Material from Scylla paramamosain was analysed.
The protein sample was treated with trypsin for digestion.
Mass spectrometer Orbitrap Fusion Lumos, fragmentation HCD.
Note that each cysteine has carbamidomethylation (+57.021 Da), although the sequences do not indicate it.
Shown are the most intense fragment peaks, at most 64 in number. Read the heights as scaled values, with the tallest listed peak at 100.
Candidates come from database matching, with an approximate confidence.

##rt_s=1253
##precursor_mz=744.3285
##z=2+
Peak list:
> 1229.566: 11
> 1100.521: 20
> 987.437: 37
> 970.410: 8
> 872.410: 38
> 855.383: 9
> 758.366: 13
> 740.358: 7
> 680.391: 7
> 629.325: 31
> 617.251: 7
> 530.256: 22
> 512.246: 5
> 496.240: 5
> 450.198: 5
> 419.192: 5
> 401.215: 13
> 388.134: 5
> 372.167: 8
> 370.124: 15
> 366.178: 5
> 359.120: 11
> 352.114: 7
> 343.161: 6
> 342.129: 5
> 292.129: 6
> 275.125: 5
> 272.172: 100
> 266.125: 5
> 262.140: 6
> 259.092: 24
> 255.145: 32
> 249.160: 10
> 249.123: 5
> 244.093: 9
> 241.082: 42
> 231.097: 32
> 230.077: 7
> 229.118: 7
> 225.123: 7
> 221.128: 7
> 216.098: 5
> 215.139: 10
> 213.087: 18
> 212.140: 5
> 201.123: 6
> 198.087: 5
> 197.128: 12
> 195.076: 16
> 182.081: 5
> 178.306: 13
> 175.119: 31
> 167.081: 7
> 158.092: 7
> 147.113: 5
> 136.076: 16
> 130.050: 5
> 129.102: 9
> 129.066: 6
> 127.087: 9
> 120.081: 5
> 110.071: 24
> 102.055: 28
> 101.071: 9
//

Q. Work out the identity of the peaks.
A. y1 +R 175.119, y2 +P 272.172, y3 +E 401.215, y4 +E 530.256, y5 +V 629.325, y6 +E 758.366, y7 +N 872.410, y8 +D 987.437, y9 +L 1100.521, y10 +E 1229.566, b2 +EE 259.092, b3 +E 388.134, y1-17 158.092, y2-17 255.145, y4-18 512.246, y6-18 740.358, y7-17 855.383, y8-17 970.410, b2-18 241.082, b3-18 370.124, a1 102.055, a2 231.097, internal LD-28 201.123, internal NE-28 216.098, internal LD 229.118, internal DN 230.077, internal NE 244.093, internal LDN 343.161, internal DNE 359.120

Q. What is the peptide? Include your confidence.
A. EEELDNEVEEPR
Confidence: firm

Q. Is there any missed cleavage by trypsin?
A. Zero.

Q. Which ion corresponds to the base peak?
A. The signal at m/z 272.172 is annotated y2: the last 2 residues (PR), charge 1+.

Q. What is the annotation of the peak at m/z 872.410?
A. m/z 872.410 corresponds to y7, i.e. the last 7 residues (NEVEEPR), charge 1+.